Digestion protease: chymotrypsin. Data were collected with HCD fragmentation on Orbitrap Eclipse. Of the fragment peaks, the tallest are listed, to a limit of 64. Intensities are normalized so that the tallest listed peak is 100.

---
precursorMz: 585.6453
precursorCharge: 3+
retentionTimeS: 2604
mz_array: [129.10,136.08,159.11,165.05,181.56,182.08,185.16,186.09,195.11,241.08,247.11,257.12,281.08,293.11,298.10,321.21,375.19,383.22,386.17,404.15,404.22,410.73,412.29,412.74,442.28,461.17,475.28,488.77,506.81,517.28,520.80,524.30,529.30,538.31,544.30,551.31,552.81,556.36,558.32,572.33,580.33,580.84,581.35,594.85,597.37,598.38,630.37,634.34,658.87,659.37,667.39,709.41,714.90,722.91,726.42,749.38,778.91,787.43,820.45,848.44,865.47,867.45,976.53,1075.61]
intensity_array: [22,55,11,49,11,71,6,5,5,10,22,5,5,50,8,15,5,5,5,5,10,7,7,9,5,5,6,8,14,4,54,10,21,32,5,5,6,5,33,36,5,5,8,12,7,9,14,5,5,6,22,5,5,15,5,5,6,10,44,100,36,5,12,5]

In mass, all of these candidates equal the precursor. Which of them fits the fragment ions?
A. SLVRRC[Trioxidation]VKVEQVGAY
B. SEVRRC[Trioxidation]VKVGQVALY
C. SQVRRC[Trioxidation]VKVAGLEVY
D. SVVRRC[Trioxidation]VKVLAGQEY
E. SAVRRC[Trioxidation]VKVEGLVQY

D

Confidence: 0.90
What each peak is: y1 +Y 182.08 | b4 442.28 | b5 +R 598.38 | b6^2 +C[Trioxidation] 375.19 | b7 +V 848.44 | b8 +K 976.53 | b8^2 488.77 | b9 +V 1075.61 | b9^2 538.31 | b10^2 +L 594.85 | b11^2 +A 630.37 | b12^2 +G 658.87 | b13^2 +Q 722.91 | b14^2 +E 787.43 | y2-18 293.11 | b5-17 581.35 | b9-18^2 529.30 | b14-17^2 778.91 | a2 159.11 | a7 820.45 | int(GQ) 186.09 | int(AGQ) 257.12 | int(AGQE) 386.17 | int(KVLA) 412.29 | immonium Y 136.08 | b12^2 isotope 659.37